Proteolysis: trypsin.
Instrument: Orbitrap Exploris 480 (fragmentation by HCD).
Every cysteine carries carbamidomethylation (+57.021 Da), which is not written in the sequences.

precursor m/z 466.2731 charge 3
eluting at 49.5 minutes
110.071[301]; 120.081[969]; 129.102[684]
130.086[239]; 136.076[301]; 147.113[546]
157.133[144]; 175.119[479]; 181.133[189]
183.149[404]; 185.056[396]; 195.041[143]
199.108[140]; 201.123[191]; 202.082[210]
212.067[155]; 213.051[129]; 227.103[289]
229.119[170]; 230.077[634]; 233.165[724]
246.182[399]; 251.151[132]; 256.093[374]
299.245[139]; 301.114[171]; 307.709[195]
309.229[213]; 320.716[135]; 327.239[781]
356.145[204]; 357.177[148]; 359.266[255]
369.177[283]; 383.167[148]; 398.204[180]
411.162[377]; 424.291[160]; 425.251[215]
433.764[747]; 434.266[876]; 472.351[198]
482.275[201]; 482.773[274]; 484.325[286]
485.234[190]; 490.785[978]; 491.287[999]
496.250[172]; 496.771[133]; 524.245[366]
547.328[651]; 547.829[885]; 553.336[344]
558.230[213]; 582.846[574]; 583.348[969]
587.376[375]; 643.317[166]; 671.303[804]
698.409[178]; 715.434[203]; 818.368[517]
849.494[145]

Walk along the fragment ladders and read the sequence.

The precursor's neutral mass is 1395.797 Da, given m/z 466.2731 and charge 3+.

Reading the y ions from the C-terminus, with water plus a proton (19.018) as the start:
y1 147.113: +128.095 = K
y2 246.182: +99.069 = V
y3 359.266: +113.084 = L/I
y4 472.351: +113.085 = L/I
y5 587.376: +115.025 = D
y6 715.434: +128.058 = Q
How far from the last y ion to MH+? 681.37 = a gap (residues unknown)

b series, N-terminal residue first, counted from a proton (1.007):
b? 327.239: +326.232 = a gap (residues unknown)
b? 424.291: +97.052 = P
b? 553.336: +129.045 = E

The complement of y 715.434 lies 129.04 from b 553.336: E

Putting the steps together: {326.232}PEEQDLLVK. This is not a full sequence. L = Leu or Ile.

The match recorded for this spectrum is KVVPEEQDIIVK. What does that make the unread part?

326.232 = KVV (calculated 326.232)
Peptide mass: 1395.797 Da (calculated).

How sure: almost certain, 99%
Interpreted peaks:
m/z 327.239: b3
m/z 129.102: y1-H2O
m/z 147.113: y1
m/z 246.182: y2
m/z 587.376: y5
m/z 553.336: b5
m/z 359.266: y3
m/z 130.086: y1-NH3
m/z 309.229: b3-H2O
m/z 715.434: y6
m/z 472.351: y4
m/z 698.409: y6-NH3
m/z 424.291: b4
m/z 299.245: a3